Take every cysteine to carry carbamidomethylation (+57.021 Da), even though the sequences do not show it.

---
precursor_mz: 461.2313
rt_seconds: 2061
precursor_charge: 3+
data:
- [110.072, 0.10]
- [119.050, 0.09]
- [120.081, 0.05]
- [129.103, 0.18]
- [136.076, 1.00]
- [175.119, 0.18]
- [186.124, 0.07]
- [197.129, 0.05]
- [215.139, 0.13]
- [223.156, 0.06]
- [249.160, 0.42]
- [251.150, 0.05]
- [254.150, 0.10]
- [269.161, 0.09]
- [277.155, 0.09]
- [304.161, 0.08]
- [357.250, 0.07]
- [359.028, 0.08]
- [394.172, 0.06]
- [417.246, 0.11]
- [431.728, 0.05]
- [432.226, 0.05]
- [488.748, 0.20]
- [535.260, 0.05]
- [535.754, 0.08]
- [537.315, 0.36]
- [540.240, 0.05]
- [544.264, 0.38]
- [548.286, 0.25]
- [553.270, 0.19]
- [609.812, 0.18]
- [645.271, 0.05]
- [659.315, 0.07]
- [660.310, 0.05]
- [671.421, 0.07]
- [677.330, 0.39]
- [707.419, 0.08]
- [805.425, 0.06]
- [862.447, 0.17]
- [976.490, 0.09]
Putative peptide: YLENGKEMLQ[Deamidated]R 0.99
Mods: deamidation on Q10
Chemical formula: C59H96N16O20S
Monoisotopic mass: 1380.6708 Da
Bonds covered: 10 of 10
From protein: HLA class I histocompatibility antigen, alpha chain G (HLA-G, P17693)
Protein's organism: Homo sapiens
Precursor neutral mass: 1380.672 Da
Annotated peaks: [(136.08, "imm(Y)"), (175.12, "y1"), (186.12, "internal GK"), (249.16, "a2"), (277.16, "b2"), (304.16, "y2"), (417.25, "y3"), (431.73, "y7 2+"), (432.23, "y7 2+ isotope"), (488.75, "y8 2+"), (544.26, "y9-H2O 2+"), (548.29, "y4"), (553.27, "y9 2+"), (609.81, "y10 2+"), (659.32, "y5-H2O"), (660.31, "y5-NH3"), (677.33, "y5"), (805.43, "y6"), (862.45, "y7"), (976.49, "y8")]

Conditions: Source species: Homo sapiens. Enzymatic digestion was performed using trypsin. These are HCD spectra.